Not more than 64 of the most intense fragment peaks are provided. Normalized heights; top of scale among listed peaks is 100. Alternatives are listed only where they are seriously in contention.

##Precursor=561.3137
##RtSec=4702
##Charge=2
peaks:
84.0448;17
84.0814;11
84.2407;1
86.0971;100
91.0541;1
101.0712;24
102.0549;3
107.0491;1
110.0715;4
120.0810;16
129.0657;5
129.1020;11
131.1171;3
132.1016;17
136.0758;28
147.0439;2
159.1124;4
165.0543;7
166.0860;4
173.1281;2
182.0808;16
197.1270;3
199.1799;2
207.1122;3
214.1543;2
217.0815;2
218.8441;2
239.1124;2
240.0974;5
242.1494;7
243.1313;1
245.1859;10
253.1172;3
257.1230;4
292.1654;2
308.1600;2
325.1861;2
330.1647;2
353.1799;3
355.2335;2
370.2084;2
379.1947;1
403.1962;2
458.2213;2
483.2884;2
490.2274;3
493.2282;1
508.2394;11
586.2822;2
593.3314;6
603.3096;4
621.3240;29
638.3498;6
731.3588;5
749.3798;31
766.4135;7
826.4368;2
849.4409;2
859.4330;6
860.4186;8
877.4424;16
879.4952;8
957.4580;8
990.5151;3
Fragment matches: 84.0448 -> imm(E-H2O) | 84.0814 -> imm(K-NH3) | 86.0971 -> imm(L/I) | 101.0712 -> imm(Q) | 102.0549 -> imm(E) | 132.1016 -> y1+ | 136.0758 -> imm(Y) | 214.1543 -> int IQ-CO | 217.0815 -> int SE | 242.1494 -> int IQ | 243.1313 -> int EI | 245.1859 -> y2+ | 257.1230 -> int QQ | 292.1654 -> b2+ | 330.1647 -> int SEI | 355.2335 -> y3-H2O+ | 370.2084 -> int IQQ | 379.1947 -> b3+ | 458.2213 -> int SEIQ | 483.2884 -> y4-H2O+ | 490.2274 -> b4-H2O+ | 493.2282 -> int YSEI | 508.2394 -> b4+ | 593.3314 -> a5+ | 603.3096 -> b5-H2O+ | 621.3240 -> b5+ | 749.3798 -> b6+ | 849.4409 -> a7+ | 859.4330 -> b7-H2O+ | 860.4186 -> b7-NH3+ | 877.4424 -> b7+ | 990.5151 -> b8+
Peptide: KYSEIQQLL (confidence 99%)
Elemental formula: C51H84N12O16 | Mass error: +0.0 ppm | Explained intensity: 71% | Backbone bonds with an ion: 7 of 8 | Taxon: Homo sapiens | Order taken from the database: K1-Y2

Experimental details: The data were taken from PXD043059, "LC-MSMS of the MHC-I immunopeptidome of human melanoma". The biological source of the sample is Homo sapiens. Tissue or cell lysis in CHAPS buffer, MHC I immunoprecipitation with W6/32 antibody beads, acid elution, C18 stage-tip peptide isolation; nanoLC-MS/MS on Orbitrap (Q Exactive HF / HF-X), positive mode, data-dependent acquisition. Recorded for this sample: extract: MHC class I immunoprecipitated peptides. Peptides analyzed as is, no protease digest.